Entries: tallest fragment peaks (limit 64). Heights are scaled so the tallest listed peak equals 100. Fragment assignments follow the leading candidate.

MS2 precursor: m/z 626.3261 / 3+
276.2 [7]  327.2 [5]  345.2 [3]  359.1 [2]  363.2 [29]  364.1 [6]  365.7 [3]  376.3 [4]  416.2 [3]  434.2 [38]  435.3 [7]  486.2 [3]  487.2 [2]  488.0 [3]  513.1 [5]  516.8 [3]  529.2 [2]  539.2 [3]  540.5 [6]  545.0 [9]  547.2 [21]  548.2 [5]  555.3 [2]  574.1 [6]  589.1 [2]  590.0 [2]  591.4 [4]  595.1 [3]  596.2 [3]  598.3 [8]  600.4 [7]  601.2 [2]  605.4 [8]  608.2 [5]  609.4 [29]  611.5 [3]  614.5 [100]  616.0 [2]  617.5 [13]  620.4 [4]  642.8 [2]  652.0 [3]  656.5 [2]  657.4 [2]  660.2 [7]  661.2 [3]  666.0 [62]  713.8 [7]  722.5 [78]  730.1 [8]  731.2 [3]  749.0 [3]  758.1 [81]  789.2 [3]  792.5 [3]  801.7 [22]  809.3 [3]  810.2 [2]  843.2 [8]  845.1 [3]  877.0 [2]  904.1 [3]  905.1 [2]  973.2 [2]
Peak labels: 276.2 is y2 +TR; 363.2 is y3 +S; 434.2 is y4 +A; 547.2 is y5 +L; 516.8 is y9²⁺; 486.2 is b2 +[TMT6plex]-QQ; 617.5 is b3 +M; 545.0 is b7²⁺; 609.4 is b8²⁺ +E; 666.0 is b9²⁺ +L; 722.5 is b10²⁺ +L; 758.1 is b11²⁺ +A; 801.7 is b12²⁺ +S; 345.2 is y3-H2O; 416.2 is y4-H2O; 843.2 is b13-H2O²⁺; 364.1 is y3 13C; 435.3 is y4 13C; 548.2 is y5 13C
Top candidate: [TMT6plex]-QQMLDQDELLASTR (confidence 0.99)
Modifications: a TMT 6/10/11-plex tag on the N-terminus
Monoisotopic mass: 1875.9563 Da
Precursor error: +0.1 ppm

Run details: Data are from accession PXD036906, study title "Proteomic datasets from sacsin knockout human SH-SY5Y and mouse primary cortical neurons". In terms of species, the sample is from Mus musculus. The proteins had been digested by trypsin. The spectra were recorded with CID fragmentation. Expect fragment mass errors of up to 0.5 m/z.